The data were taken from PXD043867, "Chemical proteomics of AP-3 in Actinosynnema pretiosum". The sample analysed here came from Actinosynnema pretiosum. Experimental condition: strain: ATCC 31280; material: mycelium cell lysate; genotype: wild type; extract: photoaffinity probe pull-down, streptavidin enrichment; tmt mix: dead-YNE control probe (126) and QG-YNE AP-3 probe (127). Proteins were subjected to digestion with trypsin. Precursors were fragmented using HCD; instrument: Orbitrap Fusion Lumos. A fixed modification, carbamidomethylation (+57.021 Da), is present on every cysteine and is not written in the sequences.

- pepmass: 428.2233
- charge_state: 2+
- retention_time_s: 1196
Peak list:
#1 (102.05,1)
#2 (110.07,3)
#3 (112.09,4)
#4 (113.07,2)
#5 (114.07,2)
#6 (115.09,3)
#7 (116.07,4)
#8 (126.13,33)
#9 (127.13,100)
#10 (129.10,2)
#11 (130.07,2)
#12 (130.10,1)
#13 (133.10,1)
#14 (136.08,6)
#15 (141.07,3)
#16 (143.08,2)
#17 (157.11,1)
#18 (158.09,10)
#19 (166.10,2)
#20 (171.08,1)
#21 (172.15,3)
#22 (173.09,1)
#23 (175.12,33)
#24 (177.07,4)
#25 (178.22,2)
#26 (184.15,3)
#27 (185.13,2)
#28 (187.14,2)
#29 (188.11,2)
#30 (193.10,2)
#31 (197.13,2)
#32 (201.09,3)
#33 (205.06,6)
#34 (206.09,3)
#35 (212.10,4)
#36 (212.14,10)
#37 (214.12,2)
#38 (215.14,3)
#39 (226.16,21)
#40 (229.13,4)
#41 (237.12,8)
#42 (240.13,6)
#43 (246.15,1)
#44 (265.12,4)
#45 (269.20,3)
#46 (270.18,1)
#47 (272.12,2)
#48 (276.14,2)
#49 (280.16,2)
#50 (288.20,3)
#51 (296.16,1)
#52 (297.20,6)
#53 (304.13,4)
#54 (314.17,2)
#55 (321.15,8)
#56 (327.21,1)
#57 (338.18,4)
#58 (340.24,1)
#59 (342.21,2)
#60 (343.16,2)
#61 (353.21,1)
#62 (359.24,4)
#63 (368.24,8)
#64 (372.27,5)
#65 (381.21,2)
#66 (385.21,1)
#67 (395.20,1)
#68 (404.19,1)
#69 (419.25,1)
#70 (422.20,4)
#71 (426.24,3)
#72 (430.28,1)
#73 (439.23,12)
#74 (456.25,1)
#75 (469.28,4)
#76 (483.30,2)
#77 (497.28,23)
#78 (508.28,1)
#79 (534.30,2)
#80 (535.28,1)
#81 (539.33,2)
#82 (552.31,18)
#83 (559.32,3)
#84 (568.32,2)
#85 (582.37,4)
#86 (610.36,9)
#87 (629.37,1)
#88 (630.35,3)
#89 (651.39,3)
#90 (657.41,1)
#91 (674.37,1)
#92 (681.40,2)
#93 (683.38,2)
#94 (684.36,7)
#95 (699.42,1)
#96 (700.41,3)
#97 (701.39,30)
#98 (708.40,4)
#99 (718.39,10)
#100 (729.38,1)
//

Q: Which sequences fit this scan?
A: M(ox)GVITYR
Certainty: 99%

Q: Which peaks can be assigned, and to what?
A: 175.12 = y1, 552.31 = y4, 439.23 = y3, 158.09 = y1-NH3, 321.15 = y2-NH3, 240.13 = b3-CH4SO, 205.06 = b2, 136.08 = imm Y, 708.40 = y6, 338.18 = y2, 112.09 = imm R-NH3, 304.13 = b3, 177.07 = a2, 422.20 = y3-NH3, 651.39 = y5, 141.07 = b2-CH4SO, 534.30 = y4-H2O, 276.14 = a3, 535.28 = y4-NH3, 157.11 = y1-H2O, 270.18 = int(GVI)

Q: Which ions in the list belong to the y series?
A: y1, y2, y3, y4, y5 and y6.

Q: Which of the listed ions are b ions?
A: b2 and b3.